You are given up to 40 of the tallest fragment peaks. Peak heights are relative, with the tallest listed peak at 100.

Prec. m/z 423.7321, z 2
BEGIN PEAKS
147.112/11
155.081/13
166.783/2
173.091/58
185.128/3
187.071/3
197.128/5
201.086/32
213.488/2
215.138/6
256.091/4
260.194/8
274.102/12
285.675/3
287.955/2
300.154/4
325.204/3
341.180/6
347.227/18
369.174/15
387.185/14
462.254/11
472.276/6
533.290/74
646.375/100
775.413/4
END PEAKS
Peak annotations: 147.112 is y1 +K; 260.194 is y2 +I; 347.227 is y3 +S; 462.254 is y4 +D; 533.290 is y5 +A; 646.375 is y6 +I; 775.413 is y7 +E; 201.086 is b2 +AE; 173.091 is a2; 185.128 is internal-IA; 187.071 is internal-AD; 256.091 is internal-ADS-18; 274.102 is internal-ADS; 300.154 is internal-IAD; 387.185 is internal-IADS
Hits:
1) AEIADSIK (prob. 99%)
Mods: none | Precursor error: +0.2 ppm | Matched intensity: 85% | Bond coverage: 7 of 7 | Precursor neutral mass: 845.450 Da | Order not shown by the fragments: none

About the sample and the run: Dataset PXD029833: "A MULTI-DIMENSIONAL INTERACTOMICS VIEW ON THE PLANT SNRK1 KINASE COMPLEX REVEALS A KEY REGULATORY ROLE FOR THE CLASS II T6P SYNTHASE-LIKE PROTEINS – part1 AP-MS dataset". Organism of origin: Arabidopsis thaliana. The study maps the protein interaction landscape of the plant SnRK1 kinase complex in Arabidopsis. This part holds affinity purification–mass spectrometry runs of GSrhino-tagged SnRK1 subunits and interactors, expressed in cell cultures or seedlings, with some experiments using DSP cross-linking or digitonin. The protein sample was treated with trypsin for digestion.